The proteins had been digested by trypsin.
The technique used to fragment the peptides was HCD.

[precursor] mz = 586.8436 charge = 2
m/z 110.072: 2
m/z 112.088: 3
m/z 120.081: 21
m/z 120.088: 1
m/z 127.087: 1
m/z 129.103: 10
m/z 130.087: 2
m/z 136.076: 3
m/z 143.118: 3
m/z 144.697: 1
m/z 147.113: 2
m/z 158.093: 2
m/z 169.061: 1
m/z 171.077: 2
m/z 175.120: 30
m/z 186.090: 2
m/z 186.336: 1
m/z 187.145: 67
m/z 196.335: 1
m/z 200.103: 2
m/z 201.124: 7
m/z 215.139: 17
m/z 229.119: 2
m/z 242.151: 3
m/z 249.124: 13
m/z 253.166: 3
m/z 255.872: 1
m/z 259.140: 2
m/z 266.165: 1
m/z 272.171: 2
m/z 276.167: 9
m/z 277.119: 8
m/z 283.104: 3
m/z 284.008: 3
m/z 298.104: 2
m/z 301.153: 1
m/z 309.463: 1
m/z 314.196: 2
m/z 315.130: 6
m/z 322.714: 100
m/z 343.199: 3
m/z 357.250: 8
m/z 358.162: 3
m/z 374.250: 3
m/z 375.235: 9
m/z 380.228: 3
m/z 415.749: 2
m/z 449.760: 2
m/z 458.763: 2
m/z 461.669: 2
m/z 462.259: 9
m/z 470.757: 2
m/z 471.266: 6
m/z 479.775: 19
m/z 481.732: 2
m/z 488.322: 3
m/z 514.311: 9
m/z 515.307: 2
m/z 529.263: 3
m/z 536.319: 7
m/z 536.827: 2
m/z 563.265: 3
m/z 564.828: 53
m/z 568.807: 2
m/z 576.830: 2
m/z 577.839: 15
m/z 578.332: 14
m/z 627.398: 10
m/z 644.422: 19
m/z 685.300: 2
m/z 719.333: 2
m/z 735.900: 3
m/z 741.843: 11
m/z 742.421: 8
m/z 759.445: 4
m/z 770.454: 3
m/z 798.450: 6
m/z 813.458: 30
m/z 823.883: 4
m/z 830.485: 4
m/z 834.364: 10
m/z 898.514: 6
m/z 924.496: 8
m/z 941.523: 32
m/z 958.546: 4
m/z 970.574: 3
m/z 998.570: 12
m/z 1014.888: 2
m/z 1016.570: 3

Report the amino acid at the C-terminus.
Arginine (R)

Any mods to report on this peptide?
None.

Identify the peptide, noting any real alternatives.
1) TLQADLRVTR 0.99

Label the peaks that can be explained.
112.09 R-17 immonium
158.09 y1-17
175.12 y1
187.15 a2
200.10 internal QA
201.12 internal VT
215.14 b2
229.12 internal DL
242.15 internal LQ
259.14 y2-17
276.17 y2
315.13 internal QAD
322.71 y5^2+
343.20 b3
375.24 y3
380.23 y6^2+
415.75 y7^2+
471.27 y8-17^2+
479.78 y8^2+
514.31 y4-17
529.26 b5
536.32 y9^2+
577.84 precursor-18^2+
578.33 precursor-17^2+
627.40 y5-17
644.42 y5
742.42 y6-17
759.45 y6
770.45 a7
798.45 b7
813.46 y7-17
830.49 y7
941.52 y8-17
958.55 y8
970.57 a9
998.57 b9